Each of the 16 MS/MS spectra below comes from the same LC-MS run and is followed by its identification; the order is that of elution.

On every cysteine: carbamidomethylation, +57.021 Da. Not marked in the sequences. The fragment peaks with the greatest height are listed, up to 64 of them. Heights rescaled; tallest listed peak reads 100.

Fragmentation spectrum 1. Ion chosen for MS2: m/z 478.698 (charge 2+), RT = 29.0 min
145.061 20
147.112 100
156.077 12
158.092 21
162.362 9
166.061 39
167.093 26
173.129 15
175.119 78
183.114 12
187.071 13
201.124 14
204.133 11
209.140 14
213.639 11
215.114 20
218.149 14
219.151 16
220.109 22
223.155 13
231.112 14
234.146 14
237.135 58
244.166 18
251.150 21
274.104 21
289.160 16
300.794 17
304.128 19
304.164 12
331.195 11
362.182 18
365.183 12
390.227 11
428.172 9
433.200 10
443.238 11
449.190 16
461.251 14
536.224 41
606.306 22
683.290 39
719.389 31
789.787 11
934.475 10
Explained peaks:
ion	m/z
b2	145.061
y1-NH3	158.092
y1	175.119
y2-NH3	215.114
b3	274.104
y3	289.160
y4	449.190
y5	536.224
y6	683.290
ID: SGEFSCGGR
Reliability: 0.99
Other contenders: none

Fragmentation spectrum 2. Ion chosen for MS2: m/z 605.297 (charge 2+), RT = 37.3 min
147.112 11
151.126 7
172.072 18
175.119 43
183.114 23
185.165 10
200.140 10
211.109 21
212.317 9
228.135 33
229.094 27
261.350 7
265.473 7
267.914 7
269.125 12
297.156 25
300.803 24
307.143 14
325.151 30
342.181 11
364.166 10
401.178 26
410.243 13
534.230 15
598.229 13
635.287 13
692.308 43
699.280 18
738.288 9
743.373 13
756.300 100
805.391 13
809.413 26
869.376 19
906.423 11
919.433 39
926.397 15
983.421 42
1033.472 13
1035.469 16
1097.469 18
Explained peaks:
ion	m/z
y1	175.119
b2-NH3	269.125
b3	401.178
b7	743.373
y7	809.413
b8	906.423
b9	1035.469
ID: REDSAALYER
Reliability: 0.90
Other contenders: none
Probably mixed in: LNGGLGTSM[Oxidation]GCK (2+, m/z 605.78): y1 147.112, b2 228.135, y2 307.143, y3 364.166, y5 598.229, y6 699.280, y7 756.300, y10 983.421, y11 1097.469

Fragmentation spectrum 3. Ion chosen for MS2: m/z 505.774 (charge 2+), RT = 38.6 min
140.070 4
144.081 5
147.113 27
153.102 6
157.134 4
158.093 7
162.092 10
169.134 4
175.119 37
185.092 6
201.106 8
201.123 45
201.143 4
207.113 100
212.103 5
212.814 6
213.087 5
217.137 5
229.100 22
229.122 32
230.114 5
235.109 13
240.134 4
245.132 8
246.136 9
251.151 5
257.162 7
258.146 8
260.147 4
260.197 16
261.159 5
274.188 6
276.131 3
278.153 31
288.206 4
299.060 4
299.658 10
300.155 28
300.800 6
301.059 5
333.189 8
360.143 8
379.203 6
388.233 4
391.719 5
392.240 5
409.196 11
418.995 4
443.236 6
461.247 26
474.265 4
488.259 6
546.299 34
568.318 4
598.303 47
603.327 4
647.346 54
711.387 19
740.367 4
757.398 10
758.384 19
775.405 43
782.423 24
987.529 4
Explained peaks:
ion	m/z
y1-NH3	158.093
y1	175.119
a2	201.123
b2	229.122
y5²⁺	299.658
b3	300.155
y3	333.189
y7²⁺	391.719
y4-H2O	443.236
y4	461.247
y5	598.303
y6	711.387
y7	782.423
ID: DLALHQTGR
Reliability: 0.99
Other contenders: none
Probably mixed in: SFQTGTNVR (2+, m/z 505.26): b2 235.109, y2 274.188, y3 388.233, y5 546.299, y6 647.346, y7 775.405

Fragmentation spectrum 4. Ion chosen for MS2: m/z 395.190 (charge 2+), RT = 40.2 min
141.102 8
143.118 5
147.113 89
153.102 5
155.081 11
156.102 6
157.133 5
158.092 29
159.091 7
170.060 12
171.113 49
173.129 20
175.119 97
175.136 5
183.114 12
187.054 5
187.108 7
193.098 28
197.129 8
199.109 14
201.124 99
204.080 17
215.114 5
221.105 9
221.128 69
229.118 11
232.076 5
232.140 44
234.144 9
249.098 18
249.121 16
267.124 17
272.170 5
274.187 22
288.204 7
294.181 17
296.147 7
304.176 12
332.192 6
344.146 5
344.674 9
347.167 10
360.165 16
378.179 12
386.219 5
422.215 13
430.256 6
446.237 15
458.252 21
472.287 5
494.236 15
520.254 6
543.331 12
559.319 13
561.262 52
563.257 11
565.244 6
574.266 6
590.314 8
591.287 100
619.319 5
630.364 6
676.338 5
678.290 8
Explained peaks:
ion	m/z
y1-NH3	158.092
y1	175.119
a2	201.124
y2-NH3	215.114
b2	229.118
y2	232.140
b3	344.146
y3	347.167
y4	446.237
y5	561.262
ID: DLDVDGR
Reliability: 0.98
Other contenders: none

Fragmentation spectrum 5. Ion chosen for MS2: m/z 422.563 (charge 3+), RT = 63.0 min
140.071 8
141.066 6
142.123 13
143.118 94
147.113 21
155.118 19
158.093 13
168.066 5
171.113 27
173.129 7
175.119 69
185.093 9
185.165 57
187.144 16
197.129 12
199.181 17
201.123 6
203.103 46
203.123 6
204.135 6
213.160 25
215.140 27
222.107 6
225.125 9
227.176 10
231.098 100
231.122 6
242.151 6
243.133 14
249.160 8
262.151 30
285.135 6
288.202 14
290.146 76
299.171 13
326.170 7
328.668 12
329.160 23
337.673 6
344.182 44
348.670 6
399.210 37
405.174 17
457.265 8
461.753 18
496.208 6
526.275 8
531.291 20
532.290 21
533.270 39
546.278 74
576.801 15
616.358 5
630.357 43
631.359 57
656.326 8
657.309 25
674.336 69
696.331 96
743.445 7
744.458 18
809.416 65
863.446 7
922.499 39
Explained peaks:
ion	m/z
y1-NH3	158.093
y1	175.119
a2	187.144
b2-H2O	197.129
internal-LL-CO	199.181
internal-TE-CO	203.103
b2	215.140
internal-EL-H2O	225.125
internal-LL	227.176
internal-TE	231.098
internal-EL	243.133
y2	290.146
b3-H2O	326.170
b3	344.182
y5²⁺	348.670
y3	405.174
b4	457.265
y7²⁺	461.753
y8²⁺	526.275
y4	533.270
y9²⁺	576.801
y5	696.331
y6	809.416
y7	922.499
ID: ITELLYKDDR
Reliability: 0.99
Other contenders: none

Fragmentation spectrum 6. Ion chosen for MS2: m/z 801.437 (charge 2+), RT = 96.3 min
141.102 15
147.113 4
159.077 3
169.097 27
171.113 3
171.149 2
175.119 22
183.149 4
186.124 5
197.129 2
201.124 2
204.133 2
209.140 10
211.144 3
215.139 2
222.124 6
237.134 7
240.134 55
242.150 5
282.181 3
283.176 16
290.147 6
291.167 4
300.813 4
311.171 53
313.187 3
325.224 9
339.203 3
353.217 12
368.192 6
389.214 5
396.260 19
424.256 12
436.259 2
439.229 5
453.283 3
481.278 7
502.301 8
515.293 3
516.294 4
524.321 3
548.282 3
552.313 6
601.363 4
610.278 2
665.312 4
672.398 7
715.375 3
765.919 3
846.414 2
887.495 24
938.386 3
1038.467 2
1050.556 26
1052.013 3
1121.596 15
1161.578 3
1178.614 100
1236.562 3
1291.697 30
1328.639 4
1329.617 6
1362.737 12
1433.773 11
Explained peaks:
ion	m/z
a2	141.102
b2	169.097
internal-IG	171.113
y1	175.119
b3-H2O	222.124
b3	240.134
internal-AIG	242.150
a4	283.176
y2	290.147
b4	311.171
internal-AAIG	313.187
internal-PAAI	353.217
y3	389.214
a5	396.260
b5	424.256
a6	453.283
b6	481.278
y4	502.301
a7	524.321
b7	552.313
y5	601.363
y6	672.398
b8	715.375
y15²⁺	765.919
y8	887.495
y9	1050.556
y10	1121.596
y11-NH3	1161.578
y11	1178.614
y12	1291.697
y13	1362.737
y14	1433.773
ID: APAAIGAYSQAVLVDR
Reliability: 0.99
Other contenders: none

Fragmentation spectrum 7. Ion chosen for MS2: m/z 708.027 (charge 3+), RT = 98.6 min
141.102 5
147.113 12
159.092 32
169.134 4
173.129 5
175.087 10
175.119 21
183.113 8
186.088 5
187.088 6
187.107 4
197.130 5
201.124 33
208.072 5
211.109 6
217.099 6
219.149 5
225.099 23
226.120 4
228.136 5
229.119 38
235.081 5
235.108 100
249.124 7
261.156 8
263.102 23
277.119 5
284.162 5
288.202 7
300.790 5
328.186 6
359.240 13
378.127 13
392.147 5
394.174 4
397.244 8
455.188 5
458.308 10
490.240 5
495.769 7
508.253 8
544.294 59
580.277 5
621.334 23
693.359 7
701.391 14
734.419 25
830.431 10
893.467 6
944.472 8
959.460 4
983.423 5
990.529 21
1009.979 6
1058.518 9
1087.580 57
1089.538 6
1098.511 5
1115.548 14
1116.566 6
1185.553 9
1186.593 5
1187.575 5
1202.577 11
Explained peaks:
ion	m/z
imm W	159.092
y1	175.119
b2	225.099
internal-PSV	284.162
y2	288.202
y3	359.240
internal-PSVI	397.244
y4	458.308
b5-H2O	490.240
b5	508.253
b6	621.334
y6	701.391
b7	734.419
y7	830.431
y8	944.472
y9	1058.518
y10-NH3	1098.511
y10	1115.548
y11-NH3	1185.553
y11	1202.577
ID: SHPSVIIWSGNNENEVALR
Reliability: 0.99
Other contenders: none
Probably mixed in: EVVPPSIIMSSQK (2+, m/z 707.89): y1 147.113, b2 229.119, b3 328.186, y5 580.277, y6 693.359, y9 990.529, y10 1087.580

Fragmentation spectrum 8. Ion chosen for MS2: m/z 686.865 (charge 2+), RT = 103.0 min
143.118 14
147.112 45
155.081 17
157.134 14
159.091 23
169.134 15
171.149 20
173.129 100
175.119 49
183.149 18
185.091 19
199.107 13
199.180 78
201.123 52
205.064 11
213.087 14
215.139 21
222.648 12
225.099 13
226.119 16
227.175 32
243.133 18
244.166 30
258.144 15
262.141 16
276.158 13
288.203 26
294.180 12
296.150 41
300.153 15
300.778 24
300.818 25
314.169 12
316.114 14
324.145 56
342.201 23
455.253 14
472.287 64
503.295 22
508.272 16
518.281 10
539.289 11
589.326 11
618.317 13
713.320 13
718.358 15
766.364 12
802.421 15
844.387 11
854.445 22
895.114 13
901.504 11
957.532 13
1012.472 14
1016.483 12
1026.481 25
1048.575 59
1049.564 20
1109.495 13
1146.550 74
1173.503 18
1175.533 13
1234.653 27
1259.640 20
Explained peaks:
ion	m/z
y1	147.112
a2	199.180
b2	227.175
y2-H2O	258.144
y2	276.158
internal-LDA	300.153
internal-AEL	314.169
internal-DAE	316.114
b3	342.201
y4	518.281
y5	589.326
y6	718.358
y10	1146.550
y11	1259.640
ID: ILDAELEAELEK
Reliability: 0.98
Other contenders: none

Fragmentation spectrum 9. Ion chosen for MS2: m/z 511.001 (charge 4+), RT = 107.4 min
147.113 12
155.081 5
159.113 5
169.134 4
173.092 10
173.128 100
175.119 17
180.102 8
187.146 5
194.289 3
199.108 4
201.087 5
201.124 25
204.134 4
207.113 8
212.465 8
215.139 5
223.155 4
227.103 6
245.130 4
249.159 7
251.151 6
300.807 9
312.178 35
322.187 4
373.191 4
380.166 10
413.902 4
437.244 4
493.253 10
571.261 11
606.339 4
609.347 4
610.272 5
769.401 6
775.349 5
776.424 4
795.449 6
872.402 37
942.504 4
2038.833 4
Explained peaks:
ion	m/z
internal-PG	155.081
internal-EA-CO	173.092
a2	173.128
y1	175.119
internal-EA	201.087
b2	201.124
internal-HL-CO	223.155
internal-HL	251.151
y2	312.178
internal-NQH	380.166
internal-LNQH	493.253
y5	571.261
y7	775.349
y8	872.402
ID: SLEAYLNQHLPGFGSDHR
Reliability: 0.90
Other contenders: none

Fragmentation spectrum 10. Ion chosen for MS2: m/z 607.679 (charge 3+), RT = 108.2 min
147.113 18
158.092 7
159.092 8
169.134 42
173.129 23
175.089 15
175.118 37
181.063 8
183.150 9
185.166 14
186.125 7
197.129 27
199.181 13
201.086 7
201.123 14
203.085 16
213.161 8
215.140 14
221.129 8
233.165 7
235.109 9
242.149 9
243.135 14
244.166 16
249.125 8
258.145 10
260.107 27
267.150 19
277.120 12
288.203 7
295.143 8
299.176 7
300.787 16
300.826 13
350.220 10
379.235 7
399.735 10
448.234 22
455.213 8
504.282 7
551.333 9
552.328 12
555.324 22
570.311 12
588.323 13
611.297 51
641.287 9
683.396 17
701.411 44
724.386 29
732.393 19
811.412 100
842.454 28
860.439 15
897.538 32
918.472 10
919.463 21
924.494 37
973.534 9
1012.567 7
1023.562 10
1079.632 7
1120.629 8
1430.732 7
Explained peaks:
ion	m/z
y1-NH3	158.092
internal-PV-CO	169.134
internal-IS-CO	173.129
y1	175.118
a2	185.166
internal-PV	197.129
internal-IS	201.123
b2	213.161
internal-TL	215.140
y2	288.203
b3	350.220
b7²⁺	399.735
y3	448.234
b5-H2O	570.311
b5	588.323
y4	611.297
b6-H2O	683.396
b6	701.411
y5	724.386
y6	811.412
b8	897.538
y7	924.494
y8	1023.562
b10-H2O	1079.632
y9	1120.629
ID: VIHHTLPVISLYCLR
Reliability: 0.99
Other contenders: none

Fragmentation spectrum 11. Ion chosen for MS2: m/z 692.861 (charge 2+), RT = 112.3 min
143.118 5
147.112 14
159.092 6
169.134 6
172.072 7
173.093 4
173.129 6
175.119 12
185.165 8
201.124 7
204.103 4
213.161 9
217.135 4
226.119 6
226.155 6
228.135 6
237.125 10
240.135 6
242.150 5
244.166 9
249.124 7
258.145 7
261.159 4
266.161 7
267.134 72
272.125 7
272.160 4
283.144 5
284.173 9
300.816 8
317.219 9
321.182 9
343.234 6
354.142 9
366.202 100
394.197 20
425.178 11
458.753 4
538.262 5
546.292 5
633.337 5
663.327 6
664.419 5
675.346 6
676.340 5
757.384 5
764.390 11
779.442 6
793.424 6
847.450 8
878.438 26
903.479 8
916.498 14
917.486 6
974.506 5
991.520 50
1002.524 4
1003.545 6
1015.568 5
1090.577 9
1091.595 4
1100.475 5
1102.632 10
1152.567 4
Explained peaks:
ion	m/z
y1	175.119
b3	354.142
b4	425.178
b5	538.262
y6	663.327
y8	847.450
b9-H2O	917.486
ID: [Gln->pyro-Glu]-QQNALAIVNSGMR
Reliability: 0.90
Other contenders: none

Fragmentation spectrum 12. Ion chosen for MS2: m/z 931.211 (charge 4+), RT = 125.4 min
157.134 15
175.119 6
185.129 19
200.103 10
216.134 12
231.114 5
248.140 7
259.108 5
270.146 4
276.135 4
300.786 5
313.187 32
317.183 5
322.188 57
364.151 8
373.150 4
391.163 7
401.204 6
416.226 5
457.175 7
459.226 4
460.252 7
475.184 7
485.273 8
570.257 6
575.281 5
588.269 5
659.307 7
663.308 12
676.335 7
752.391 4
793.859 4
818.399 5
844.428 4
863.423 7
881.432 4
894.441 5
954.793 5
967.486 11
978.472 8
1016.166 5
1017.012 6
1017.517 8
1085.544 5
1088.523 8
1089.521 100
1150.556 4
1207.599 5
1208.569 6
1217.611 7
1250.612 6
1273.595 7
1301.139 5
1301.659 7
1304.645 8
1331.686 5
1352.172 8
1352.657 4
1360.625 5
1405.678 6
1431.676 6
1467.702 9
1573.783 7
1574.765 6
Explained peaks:
ion	m/z
a2	157.134
y1	175.119
b2	185.129
internal-AQ	200.103
internal-SK	216.134
internal-QF-CO	248.140
internal-PAT	270.146
internal-QF	276.135
b3	313.187
internal-TSK	317.183
y2	322.188
internal-FDT	364.151
internal-QFD	391.163
internal-DTLA	401.204
b4	460.252
internal-PATSK	485.273
b5	575.281
b6-NH3	659.307
y5	663.308
b6	676.335
y15²⁺	844.428
y7	863.423
y26³⁺	954.793
y17²⁺	967.486
y27³⁺	978.472
y28³⁺	1016.166
y18²⁺	1017.012
y18²⁺ iso1	1017.517
y19²⁺	1085.544
y9	1089.521
b22-NH3²⁺	1150.556
y10	1217.611
y23²⁺	1250.612
y24²⁺	1301.139
y11	1304.645
y12	1405.678
y26²⁺	1431.676
y14	1573.783
ID: LAQFDTLACTTGSSVHVFVNPATSKPESLPEDFR
Reliability: 0.99
Other contenders: none

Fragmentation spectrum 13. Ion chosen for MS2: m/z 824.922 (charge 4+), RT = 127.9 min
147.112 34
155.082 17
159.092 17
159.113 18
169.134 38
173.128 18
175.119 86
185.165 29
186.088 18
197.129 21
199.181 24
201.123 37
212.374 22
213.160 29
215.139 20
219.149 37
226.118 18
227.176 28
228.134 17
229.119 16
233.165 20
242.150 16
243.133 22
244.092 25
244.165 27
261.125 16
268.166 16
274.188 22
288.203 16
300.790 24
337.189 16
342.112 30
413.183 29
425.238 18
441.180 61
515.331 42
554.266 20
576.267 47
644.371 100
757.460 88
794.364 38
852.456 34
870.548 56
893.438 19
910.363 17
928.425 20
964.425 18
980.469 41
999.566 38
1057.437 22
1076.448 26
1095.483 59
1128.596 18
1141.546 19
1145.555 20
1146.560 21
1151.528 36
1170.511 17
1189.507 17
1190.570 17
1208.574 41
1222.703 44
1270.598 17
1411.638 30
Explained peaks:
ion	m/z
y1	175.119
y2	274.188
y4	515.331
y5	644.371
y6	757.460
y7	870.548
y8	999.566
b22²⁺	1270.598
ID: TDKPRPEDKDDLDVTELSNEELLEQLVR
Reliability: 0.90
Other contenders: none

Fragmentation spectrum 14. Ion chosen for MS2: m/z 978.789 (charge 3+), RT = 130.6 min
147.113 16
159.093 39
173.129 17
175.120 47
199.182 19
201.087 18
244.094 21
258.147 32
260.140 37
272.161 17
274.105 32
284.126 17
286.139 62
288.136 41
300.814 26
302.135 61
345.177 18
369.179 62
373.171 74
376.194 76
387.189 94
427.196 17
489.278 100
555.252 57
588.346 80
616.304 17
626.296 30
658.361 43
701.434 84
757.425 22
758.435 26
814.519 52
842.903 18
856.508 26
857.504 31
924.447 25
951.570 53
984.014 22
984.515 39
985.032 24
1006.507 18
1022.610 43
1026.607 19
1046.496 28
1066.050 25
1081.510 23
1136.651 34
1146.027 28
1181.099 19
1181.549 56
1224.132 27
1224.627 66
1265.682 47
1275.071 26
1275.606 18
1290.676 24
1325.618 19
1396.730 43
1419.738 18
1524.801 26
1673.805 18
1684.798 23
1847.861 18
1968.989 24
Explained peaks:
ion	m/z
imm W	159.093
y1	175.120
internal-AE	201.087
internal-DQ	244.094
a3	258.147
internal-TW-CO	260.140
internal-GLT	272.161
b3	286.139
internal-TW	288.136
b4-H2O	369.179
y3	376.194
b4	387.189
y4	489.278
b5-H2O	555.252
y5	588.346
b6-H2O	626.296
y6	701.434
y7	814.519
y14²⁺	842.903
y15²⁺	924.447
y8	951.570
y9	1022.610
y18²⁺	1081.510
y10	1136.651
y19²⁺	1146.027
y20²⁺	1181.549
y11	1265.682
y12	1396.730
y13	1524.801
y14	1684.798
y15	1847.861
ID: DGLTWAEADQYCQMENAHLLVINSR
Reliability: 0.99
Other contenders: none

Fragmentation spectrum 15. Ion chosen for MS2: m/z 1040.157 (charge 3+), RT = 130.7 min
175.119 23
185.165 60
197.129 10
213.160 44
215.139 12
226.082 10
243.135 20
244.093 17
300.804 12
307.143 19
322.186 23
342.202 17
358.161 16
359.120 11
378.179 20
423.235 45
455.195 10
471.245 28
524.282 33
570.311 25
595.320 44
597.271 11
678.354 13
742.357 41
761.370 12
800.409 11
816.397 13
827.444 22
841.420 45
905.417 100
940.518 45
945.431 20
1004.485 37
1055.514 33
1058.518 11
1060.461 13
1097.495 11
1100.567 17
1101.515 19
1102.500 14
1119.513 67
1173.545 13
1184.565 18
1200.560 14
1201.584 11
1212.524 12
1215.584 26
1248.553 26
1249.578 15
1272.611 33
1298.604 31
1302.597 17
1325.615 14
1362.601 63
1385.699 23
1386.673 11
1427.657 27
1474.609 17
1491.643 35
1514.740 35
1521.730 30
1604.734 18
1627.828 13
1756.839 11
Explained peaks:
ion	m/z
y1	175.119
a2	185.165
b2	213.160
internal-EL-CO	215.139
internal-EN-H2O	226.082
internal-EL	243.135
internal-EN	244.093
y2	322.186
b3	342.202
internal-VEE	358.161
internal-NED	359.120
y3	423.235
b4	471.245
y4	524.282
b5	570.311
y5	595.320
y6-CH4SO	678.354
y6	742.357
b7	827.444
y7-CH4SO	841.420
y7	905.417
y8	1004.485
y9-CH4SO	1055.514
b9	1100.567
y9	1119.513
b10	1215.584
y10	1248.553
b11	1272.611
y11-CH4SO	1298.604
y11	1362.601
b12	1385.699
y12-NH3	1474.609
y12	1491.643
b13	1514.740
y13	1604.734
b14	1627.828
ID: LVEEVKELCDGLELENEDVYM[Oxidation]ATTFR
Reliability: 0.99
Other contenders: none

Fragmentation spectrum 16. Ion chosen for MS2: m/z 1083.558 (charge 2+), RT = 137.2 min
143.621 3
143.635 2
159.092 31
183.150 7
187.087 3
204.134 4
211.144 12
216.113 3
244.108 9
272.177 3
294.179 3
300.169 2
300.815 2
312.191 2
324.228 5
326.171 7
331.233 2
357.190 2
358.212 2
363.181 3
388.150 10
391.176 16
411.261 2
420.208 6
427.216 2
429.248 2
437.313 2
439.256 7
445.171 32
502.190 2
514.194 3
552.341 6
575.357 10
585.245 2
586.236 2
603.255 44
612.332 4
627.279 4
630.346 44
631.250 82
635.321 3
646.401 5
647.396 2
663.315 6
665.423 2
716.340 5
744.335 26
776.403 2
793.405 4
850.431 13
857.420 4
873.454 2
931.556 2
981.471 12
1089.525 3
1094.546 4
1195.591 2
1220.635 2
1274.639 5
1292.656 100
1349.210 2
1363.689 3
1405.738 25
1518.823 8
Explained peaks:
ion	m/z
imm W	159.092
internal-IP-CO	183.150
y2	204.134
internal-IP	211.144
internal-GW-CO	216.113
internal-GW	244.108
internal-WI-CO	272.177
internal-IPT-H2O	294.179
internal-WI	300.169
internal-IPT	312.191
internal-IIP	324.228
internal-GWI	357.190
b3-NH3	388.150
internal-FGW	391.176
y4	420.208
internal-PLSE	427.216
b4-NH3	445.171
y6-H2O	612.332
y6	630.346
b5-NH3	631.250
internal-PTLMGY	663.315
b6-NH3	744.335
y7	793.405
y8	850.431
b7-NH3	857.420
y9	981.471
y10	1094.546
y11	1195.591
y12-H2O	1274.639
y12	1292.656
y13	1405.738
y14	1518.823
ID: QEFGWIIPTLMGYPLSEGK
Reliability: 0.90
Other contenders: none

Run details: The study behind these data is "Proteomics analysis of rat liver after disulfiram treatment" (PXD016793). In terms of species, the sample is from Rattus norvegicus. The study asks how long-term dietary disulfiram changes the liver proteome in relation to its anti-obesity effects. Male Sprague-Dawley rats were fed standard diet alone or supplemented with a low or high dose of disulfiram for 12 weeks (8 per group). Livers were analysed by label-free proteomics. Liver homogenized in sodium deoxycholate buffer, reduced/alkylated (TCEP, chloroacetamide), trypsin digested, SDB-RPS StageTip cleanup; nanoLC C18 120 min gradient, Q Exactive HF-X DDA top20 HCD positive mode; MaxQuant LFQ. Sample conditions: strain: Sprague-Dawley; material: liver; treatment: none (standard diet alone); dose: 0 mg/kg body weight; medium: standard diet; time: 12 weeks. Digestion was done with trypsin. Precursors were fragmented using HCD.